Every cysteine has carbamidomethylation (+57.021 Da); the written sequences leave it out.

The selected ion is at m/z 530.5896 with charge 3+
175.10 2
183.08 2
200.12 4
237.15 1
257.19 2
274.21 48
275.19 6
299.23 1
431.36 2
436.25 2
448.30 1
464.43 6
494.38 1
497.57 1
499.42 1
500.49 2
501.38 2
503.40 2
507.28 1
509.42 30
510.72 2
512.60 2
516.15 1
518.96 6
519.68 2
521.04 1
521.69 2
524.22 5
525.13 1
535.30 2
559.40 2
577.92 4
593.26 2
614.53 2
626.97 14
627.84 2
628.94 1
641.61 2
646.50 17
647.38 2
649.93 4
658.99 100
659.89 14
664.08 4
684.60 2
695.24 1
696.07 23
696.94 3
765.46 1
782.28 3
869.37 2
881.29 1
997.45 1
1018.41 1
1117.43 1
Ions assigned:
mz,ion
175.10,y1 +R
274.21,y2 +V
593.26,y5 +M[Oxidation]GD
577.92,y10^2
646.50,y11^2 +H
696.07,y12^2 +V
464.43,y12^3
200.12,b2 +AQ
782.28,b7
658.99,b12^2
183.08,b2-17
649.93,b12-18^2
Proposed sequence: AQVHVCSSKM[Oxidation]GDVR
Probability: 99%
Formula: C63H108N22O22S2
Calculated mass: 1588.7450 Da
Share of listed intensity explained: 61%
Bond coverage: 7 of 13
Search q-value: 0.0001
Order taken from the database: A1-Q2, V5-S7, S8-K9, M10-D12

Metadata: The sample: run type: standard; material: synthetic tryptic peptide pool. How were the spectra acquired? On Orbitrap Fusion ETD, using CID. Fragment tolerance: 0.5 m/z. No biological sample was used; the peptides were synthesised.